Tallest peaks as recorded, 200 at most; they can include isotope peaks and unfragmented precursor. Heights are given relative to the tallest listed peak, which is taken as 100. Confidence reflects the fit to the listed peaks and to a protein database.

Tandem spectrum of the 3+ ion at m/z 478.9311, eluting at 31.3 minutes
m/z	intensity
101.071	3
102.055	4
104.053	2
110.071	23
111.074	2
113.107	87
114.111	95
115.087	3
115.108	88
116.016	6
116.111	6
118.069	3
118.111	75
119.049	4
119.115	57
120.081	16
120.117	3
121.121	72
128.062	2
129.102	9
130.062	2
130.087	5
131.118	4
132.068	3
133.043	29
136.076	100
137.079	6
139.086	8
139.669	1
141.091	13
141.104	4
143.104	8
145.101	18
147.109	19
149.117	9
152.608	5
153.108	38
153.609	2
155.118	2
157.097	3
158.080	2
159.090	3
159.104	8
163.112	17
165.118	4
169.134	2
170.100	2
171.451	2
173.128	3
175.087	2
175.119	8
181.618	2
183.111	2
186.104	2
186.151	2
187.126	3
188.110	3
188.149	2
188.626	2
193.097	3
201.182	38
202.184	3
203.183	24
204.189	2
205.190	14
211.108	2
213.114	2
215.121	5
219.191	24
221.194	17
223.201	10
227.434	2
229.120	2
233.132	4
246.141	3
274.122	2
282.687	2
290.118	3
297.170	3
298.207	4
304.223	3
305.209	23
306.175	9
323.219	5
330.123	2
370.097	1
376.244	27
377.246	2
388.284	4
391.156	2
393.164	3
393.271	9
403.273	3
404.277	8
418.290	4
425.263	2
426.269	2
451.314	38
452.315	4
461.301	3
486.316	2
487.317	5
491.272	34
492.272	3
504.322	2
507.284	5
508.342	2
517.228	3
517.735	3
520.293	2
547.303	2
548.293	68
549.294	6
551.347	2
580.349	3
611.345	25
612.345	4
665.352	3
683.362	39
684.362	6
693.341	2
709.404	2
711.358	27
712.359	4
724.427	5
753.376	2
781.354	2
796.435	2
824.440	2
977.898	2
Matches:
- [iTRAQ8plex]-ADGYLC[Carbamidomethyl]K[iTRAQ8plex] (prob. 98%)
Monoisotopic mass: 1433.7798 Da; Precursor mass error: -5.8 ppm; Intensity explained: 63%; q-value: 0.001; Protein match: C-type lectin domain family 14 member A (CLEC14A, A0A452DXP6); Location: 166-172
Fragment ions: 113.107 [reporter ion], 114.111 [reporter ion], 115.108 [reporter ion], 116.111 [reporter ion], 118.111 [reporter ion], 119.115 [reporter ion], 120.117 [reporter ion], 121.121 [reporter ion], 133.043 [immonium C(cam)], 136.076 [immonium Y], 137.079 [immonium Y 13C], 305.209 [cleaved tag], 306.175 [y2²⁺], 376.244 [b1], 377.246 [b1 13C], 451.314 [y1], 452.315 [y1 13C], 491.272 [b2], 492.272 [b2 13C], 520.293 [a3], 548.293 [b3], 549.294 [b3 13C], 611.345 [y2], 612.345 [y2 13C], 683.362 [a4], 684.362 [a4 13C], 693.341 [b4-H2O], 711.358 [b4], 712.359 [b4 13C], 724.427 [y3], 824.440 [b5]

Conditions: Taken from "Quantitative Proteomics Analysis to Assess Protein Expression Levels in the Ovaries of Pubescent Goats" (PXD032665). Biological source: Capra hircus. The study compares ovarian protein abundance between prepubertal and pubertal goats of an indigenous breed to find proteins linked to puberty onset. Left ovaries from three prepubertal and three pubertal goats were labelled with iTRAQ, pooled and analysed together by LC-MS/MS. Experimental condition: strain: Anhui white goat; material: ovary; itraq mix: prepubertal and pubertal ovaries. Digest: trypsin. Measurements were performed with Q Exactive HF as the instrument.